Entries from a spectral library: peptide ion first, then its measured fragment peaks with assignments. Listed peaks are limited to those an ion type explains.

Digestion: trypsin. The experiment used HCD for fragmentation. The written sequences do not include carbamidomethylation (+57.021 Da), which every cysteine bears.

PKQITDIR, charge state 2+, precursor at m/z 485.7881
175.119 19 y1
226.156 28 b2
288.204 100 y2
354.216 12 b3
437.264 12 y7²⁺
617.362 30 y5
728.387 16 y6-NH3
745.416 58 y6
873.513 20 y7
How sure: 0.99

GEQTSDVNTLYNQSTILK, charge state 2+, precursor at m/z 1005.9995
187.071 60 b2
230.112 29 internal-QT
315.128 55 b3
416.178 30 b4
485.195 32 b5-H2O
561.357 56 y5
803.465 68 y7
814.332 38 b8-NH3
966.515 90 y8
1079.608 49 y9
1180.646 42 y10
1294.702 93 y11
1295.715 100 y11 isotope
1508.817 51 y13
How sure: 0.99

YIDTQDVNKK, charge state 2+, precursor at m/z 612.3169
129.102 11 y1-H2O
136.075 100 immonium Y
249.159 83 a2
277.155 11 b2
488.313 10 y4
731.400 7 y6
832.448 14 y7
930.449 8 y8-NH3
947.477 56 y8
1060.550 8 y9
How sure: 0.99

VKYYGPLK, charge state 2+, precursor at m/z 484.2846
101.107 2 immonium K
129.102 100 y1-H2O
130.086 8 y1-NH3
136.076 6 immonium Y
147.112 12 y1
210.161 2 b2-H2O
211.143 3 b2-NH3
228.170 4 b2
260.197 2 y2
318.145 2 internal-YGP
357.249 5 y3
414.270 11 y4
426.237 4 y7-NH3²⁺
434.747 7 y7²⁺
577.334 9 y5
740.389 28 y6
868.497 7 y7
How sure: 0.99

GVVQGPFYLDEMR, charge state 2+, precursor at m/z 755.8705
435.201 18 y3
826.377 19 y6
1127.519 100 y9
1238.558 22 y10-NH3
1255.577 22 y10
How sure: 0.99